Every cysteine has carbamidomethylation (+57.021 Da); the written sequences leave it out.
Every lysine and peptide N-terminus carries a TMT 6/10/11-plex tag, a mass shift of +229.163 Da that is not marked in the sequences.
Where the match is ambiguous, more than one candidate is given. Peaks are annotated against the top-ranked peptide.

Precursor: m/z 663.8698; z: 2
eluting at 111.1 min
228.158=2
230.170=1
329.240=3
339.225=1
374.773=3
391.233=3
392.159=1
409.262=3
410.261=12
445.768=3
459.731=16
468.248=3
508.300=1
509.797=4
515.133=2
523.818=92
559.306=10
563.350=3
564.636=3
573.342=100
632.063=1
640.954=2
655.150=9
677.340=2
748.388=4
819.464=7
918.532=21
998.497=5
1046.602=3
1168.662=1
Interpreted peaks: 998.497 = y(9) | 329.240 = b(1) +V | 563.350 = b(3) +PH | 819.464 = b(6) +NAA | 918.532 = b(7) +V | 1046.602 = b(8) +Q | 523.818 = b(8)++ | 573.342 = b(9)++ +V | 230.170 = intact tag
Proposed sequence: VPHNAAVQVY, very high, 99%
PTMs: only the fixed ones; Formula: C58[13C]4H96N15[15N]O16; Calculated monoisotopic mass: 1325.7295 Da; Precursor mass error: -3.3 ppm; Bond coverage: 6 of 9; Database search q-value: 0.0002; Protein match: Major vault protein (Mvp, Q62667); Residues: 462-471; Taxon: Rattus norvegicus; Measured neutral mass: 1325.725 Da; Cleavage: one end was not made by the enzyme; Residues whose order the peaks leave open: P2-H3, N4-A6

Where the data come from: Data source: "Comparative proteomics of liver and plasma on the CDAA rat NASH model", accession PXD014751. Sample source (organism): Rattus norvegicus. Conditions of this sample: strain: Han Wistar (RjHan:WI); time: 12 weeks on diet; diet: CDAA and CSAA animals mixed in one TMT plex. Protease for the digest: trypsin. Fragmentation: CID; instrument: Orbitrap Fusion Lumos.